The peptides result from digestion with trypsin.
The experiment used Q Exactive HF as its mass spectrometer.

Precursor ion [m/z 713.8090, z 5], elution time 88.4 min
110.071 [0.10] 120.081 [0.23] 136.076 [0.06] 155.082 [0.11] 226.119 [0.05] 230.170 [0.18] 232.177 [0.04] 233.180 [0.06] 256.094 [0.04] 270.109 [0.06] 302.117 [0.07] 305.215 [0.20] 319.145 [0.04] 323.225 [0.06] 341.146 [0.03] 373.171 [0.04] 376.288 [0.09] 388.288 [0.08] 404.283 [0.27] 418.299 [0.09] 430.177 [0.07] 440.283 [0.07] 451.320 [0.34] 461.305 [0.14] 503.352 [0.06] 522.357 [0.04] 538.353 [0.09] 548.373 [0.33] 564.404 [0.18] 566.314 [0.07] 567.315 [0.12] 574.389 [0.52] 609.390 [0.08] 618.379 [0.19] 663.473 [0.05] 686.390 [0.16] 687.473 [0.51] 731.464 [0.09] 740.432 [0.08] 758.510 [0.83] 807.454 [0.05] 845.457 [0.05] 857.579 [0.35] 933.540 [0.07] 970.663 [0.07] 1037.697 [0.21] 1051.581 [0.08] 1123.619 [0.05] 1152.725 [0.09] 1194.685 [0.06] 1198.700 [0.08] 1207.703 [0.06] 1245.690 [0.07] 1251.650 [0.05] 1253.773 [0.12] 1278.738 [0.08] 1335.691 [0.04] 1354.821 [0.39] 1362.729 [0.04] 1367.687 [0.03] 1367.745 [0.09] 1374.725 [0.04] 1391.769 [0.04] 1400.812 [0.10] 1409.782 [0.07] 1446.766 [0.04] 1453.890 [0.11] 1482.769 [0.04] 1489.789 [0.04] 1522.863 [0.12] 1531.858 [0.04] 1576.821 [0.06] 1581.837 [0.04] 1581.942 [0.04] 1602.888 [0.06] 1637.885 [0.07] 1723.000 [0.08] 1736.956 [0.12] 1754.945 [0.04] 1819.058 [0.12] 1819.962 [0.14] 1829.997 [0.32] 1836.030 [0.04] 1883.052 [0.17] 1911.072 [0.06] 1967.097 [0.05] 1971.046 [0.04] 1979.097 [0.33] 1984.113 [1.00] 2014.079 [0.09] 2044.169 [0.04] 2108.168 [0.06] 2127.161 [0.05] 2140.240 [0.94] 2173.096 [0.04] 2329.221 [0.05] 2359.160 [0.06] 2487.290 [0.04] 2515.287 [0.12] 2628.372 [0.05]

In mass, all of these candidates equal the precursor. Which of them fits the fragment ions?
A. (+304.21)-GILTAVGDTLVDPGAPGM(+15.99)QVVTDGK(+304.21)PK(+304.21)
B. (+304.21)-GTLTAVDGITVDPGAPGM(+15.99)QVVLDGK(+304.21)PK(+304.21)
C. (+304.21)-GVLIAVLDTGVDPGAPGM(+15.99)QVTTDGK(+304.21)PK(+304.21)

Choice C, (+304.21)-GVLIAVLDTGVDPGAPGM(+15.99)QVTTDGK(+304.21)PK(+304.21). b and y ions that find a matching peak: 5 for A, 4 for B and 16 for C.

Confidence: 0.95
Fragment assignments: 758.510 (b5), 574.389 (b3), 687.473 (b4), 1354.821 (y7), 857.579 (b6), 451.320 (y1), 548.373 (y2), 1037.697 (y4), 305.215 (whole tag), 618.379 (y6-H2O²⁺), 1883.052 (y12), 461.305 (b2), 1819.058 (y12-CH4SO), 1253.773 (y6), 155.082 (internal PG), 1453.890 (y8), 1152.725 (y5), 430.177 (internal PGM(+15.99)Q), 970.663 (b7), 302.117 (internal PGM(+15.99)), 270.109 (internal DPG), 2108.168 (y15), 226.119 (internal PGA), 1581.942 (y9), 373.171 (internal DTGV), 2044.169 (y15-CH4SO), 341.146 (internal DPGA)